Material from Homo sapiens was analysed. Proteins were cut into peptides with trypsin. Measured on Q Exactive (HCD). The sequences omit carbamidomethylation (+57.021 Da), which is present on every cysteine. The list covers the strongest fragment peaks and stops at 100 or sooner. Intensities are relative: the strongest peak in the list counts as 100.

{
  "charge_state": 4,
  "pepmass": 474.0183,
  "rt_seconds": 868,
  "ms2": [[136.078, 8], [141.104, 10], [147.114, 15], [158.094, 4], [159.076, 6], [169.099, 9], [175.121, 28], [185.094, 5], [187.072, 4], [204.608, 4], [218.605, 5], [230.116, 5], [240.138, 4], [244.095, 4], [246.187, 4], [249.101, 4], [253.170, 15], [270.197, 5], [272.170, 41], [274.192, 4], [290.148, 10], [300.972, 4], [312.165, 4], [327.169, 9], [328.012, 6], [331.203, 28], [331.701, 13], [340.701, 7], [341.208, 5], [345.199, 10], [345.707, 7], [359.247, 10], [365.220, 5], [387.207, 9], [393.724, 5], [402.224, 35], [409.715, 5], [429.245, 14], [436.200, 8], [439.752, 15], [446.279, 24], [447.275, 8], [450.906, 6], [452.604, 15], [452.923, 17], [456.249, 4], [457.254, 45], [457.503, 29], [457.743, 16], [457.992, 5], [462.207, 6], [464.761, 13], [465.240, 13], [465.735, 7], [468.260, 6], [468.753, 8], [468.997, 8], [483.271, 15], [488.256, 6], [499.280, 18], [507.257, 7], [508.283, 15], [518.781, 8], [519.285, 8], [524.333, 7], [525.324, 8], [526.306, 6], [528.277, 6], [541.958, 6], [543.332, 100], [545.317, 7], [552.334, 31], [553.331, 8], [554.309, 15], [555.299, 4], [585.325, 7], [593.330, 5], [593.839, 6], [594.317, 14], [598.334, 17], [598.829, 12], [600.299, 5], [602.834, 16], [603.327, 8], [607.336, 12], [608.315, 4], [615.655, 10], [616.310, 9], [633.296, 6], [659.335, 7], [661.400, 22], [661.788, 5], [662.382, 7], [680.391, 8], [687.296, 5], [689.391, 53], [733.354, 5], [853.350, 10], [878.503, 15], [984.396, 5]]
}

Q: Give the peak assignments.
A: 175.121 (y(1) +R); 359.247 (y(3) +AI); 446.279 (y(4) +S); 543.332 (y(5) +P); 272.170 (y(5)^2); 680.391 (y(6) +H); 340.701 (y(6)^2); 878.503 (y(8) +PT); 439.752 (y(8)^2); 483.271 (y(9)^2 +S); 518.781 (y(10)^2 +A); 554.309 (y(11)^2 +A); 602.834 (y(12)^2 +P); 402.224 (y(12)^3); 541.958 (y(16)^3); 270.197 (b(2) +IR); 552.334 (b(5) +PGQ); 689.391 (b(6) +H); 345.199 (b(6)^2); 393.724 (b(7)^2 +P); 429.245 (b(8)^2 +A); 464.761 (b(9)^2 +A); 508.283 (b(10)^2 +S); 607.336 (b(12)^2 +PT); 450.906 (b(13)^3 +H); 158.094 (y(1)-17); 525.324 (y(5)-18); 526.306 (y(5)-17); 662.382 (y(6)-18); 331.701 (y(6)-18^2); 593.839 (y(12)-18^2); 594.317 (y(12)-17^2); 253.170 (b(2)-17); 456.249 (b(9)-17^2); 499.280 (b(10)-18^2); 598.334 (b(12)-18^2); 598.829 (b(12)-17^2); 661.400 (a(6)); 141.104 (int. PA-28); 169.099 (int. PA); 185.094 (int. SP); 230.116 (int. AAS); 240.138 (int. PAA); 327.169 (int. PAAS); 519.285 (y(10)^2 isotope)

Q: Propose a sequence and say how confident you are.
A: IRPGQHPAASPTHPSAIR
Estimated probability: 0.99
Other possibilities: none

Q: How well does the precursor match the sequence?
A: Calculated m/z: 474.0105; error: +16.4 ppm.

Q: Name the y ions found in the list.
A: y1, y3, y4, y5, y6, y8, y9, y10, y11, y12 and y16.

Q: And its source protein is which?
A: Kinesin-1 heavy chain (KIF5B, P33176), residues 924 to 941.